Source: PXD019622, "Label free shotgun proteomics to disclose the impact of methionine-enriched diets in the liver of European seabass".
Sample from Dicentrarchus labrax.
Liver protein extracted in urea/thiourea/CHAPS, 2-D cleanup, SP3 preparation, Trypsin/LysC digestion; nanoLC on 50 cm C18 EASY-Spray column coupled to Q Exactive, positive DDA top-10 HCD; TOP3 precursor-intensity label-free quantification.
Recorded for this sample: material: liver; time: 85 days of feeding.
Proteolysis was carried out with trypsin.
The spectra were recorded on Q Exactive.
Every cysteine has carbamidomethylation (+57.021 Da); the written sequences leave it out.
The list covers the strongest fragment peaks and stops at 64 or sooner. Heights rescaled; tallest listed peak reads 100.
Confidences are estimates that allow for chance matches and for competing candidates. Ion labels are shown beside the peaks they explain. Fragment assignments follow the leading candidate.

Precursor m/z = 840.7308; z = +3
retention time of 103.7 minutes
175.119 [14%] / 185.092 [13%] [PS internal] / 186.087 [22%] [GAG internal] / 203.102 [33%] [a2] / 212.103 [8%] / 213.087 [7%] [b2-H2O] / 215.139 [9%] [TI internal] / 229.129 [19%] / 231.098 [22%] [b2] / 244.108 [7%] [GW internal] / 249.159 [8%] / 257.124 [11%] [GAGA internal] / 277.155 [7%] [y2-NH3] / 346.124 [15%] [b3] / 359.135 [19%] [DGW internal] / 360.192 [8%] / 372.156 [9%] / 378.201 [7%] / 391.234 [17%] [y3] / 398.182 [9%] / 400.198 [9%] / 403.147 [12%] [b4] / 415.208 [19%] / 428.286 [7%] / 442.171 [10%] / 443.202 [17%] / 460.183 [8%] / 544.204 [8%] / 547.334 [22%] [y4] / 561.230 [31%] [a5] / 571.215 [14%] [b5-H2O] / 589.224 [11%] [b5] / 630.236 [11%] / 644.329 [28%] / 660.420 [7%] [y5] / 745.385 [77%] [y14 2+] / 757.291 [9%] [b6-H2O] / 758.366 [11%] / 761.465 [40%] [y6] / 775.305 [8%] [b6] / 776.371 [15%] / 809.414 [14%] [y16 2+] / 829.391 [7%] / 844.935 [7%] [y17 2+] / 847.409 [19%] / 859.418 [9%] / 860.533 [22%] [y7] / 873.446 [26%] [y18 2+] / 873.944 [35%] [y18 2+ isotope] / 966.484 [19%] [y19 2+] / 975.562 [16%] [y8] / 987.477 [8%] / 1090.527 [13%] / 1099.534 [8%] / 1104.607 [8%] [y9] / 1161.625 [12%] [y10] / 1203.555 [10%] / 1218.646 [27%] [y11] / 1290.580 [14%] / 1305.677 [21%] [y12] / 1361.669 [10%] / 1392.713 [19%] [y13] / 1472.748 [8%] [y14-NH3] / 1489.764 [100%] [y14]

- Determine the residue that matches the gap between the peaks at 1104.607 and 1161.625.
  The gap amounts to 57.018; the matching residue is glycine (G) at residue mass 57.021.

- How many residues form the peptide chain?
  Residues: 24.

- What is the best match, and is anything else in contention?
  TEDGWWGAGAPSSGGEDVTIRPFK
Chance of being right: 0.99
Other contenders: none

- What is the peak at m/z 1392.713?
  m/z 1392.713 is due to y13, that is, the last 13 residues (SSGGEDVTIRPFK), charge 1+.